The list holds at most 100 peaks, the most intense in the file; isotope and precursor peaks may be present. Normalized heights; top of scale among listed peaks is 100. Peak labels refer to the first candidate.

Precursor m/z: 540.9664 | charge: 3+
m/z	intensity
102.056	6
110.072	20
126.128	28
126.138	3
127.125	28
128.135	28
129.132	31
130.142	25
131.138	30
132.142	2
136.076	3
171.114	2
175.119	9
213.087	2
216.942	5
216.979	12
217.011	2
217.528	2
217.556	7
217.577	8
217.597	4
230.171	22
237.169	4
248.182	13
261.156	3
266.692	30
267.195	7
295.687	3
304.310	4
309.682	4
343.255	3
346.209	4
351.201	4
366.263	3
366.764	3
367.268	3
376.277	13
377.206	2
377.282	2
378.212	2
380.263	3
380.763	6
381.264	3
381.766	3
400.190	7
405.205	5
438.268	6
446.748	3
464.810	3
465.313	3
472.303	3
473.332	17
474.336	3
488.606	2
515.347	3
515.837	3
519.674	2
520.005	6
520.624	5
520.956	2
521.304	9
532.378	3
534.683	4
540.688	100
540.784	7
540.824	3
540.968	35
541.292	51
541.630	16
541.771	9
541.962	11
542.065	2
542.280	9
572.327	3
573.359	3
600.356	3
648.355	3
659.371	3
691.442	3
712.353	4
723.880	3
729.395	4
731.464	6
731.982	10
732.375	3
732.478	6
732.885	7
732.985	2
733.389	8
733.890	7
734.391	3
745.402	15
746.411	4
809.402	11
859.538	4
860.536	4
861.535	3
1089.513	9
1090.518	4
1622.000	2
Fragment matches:
- y1, 175.119
- y2, 532.378
- y2 2+, 266.692
- y5 2+, 446.748
- b1, 343.255
- b2, 472.303
- b3, 600.356
- b4, 729.395
- b7, 1089.513
- y2-NH3, 515.347
- prec 3+, 540.968
- immonium E, 102.056
- tag ion, 230.171
- reporter, 126.128
- reporter, 127.125
- reporter, 128.135
- reporter, 129.132
- reporter, 130.142
- reporter, 131.138
- reporter isotope, 132.142
- y2 2+ isotope, 267.195
- b7 isotope, 1090.518
First choice: (tmt)-LEQENMDK(tmt)R - very strong, 98%
Mods: a TMT 6/10/11-plex tag on the N-terminus and a TMT 6/10/11-plex tag on K8; Share of listed intensity explained: 36%; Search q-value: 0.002; Residues the ladder does not order: N5-D7

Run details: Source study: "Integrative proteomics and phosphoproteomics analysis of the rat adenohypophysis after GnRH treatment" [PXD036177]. organism=Rattus norvegicus. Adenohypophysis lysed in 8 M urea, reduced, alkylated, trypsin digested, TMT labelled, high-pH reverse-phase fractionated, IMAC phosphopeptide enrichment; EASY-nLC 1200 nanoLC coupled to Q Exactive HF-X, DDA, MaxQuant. Sample details: material: adenohypophysis; multiplexed conditions: negative control and GnRH (gonadorelin) treated. Proteins were cut into peptides with trypsin. Precursor fragmentation: HCD.